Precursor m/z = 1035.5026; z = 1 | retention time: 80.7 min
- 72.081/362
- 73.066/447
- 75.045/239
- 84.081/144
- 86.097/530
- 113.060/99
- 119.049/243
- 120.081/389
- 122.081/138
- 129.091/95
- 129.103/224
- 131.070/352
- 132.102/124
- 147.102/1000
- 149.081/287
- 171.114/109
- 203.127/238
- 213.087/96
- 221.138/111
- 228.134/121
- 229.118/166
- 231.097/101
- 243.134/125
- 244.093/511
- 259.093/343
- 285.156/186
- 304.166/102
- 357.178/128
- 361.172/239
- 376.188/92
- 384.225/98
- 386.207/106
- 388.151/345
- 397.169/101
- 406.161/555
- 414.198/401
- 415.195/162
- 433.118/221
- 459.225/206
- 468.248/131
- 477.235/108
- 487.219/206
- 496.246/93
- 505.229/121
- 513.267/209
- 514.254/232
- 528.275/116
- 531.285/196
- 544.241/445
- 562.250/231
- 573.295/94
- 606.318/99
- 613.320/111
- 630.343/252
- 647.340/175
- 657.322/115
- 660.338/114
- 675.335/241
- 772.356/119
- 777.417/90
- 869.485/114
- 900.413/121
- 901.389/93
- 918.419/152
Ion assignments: [(361.172, "y3 +NEV"), (630.343, "y6 +VGL"), (777.417, "y7 +F"), (259.093, "b2 +EE"), (406.161, "b3 +F"), (505.229, "b4 +V"), (562.250, "b5 +G"), (675.335, "b6 +L"), (918.419, "b8 +NE"), (229.118, "y2-18"), (513.267, "y5-18"), (514.254, "y5-17"), (613.320, "y6-17"), (487.219, "b4-18"), (544.241, "b5-18"), (657.322, "b6-18"), (772.356, "b7-17"), (900.413, "b8-18"), (901.389, "b8-17"), (231.097, "a2"), (477.235, "a4"), (647.340, "a6"), (171.114, "GL internal"), (228.134, "LN internal"), (244.093, "NE internal"), (285.156, "GLN internal"), (304.166, "FVG internal"), (357.178, "LNE internal"), (376.188, "EFV internal"), (384.225, "VGLN internal"), (414.198, "GLNE internal"), (72.081, "immonium V"), (86.097, "immonium L/I"), (120.081, "immonium F")]
Peptide candidates:
  EEFVGLNEV	99%
Modified residues: none | Theoretical neutral mass: 1034.4920 Da | Mass error: +3.2 ppm | Protein: Mitochondrial potassium channel (CCDC51, Q96ER9) | Residues: 87-95 | Organism: Homo sapiens | Precursor neutral mass: 1034.495 Da

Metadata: The sample derives from Homo sapiens. The sample: strain: HMy2.C1R transfected with HLA-B*40:02; material: B lymphoblastoid cells; extract: HLA class I-bound peptides (W6/32 immunoaffinity, acid elution). The peptides were measured without protease digestion. Measured on Q Exactive (HCD).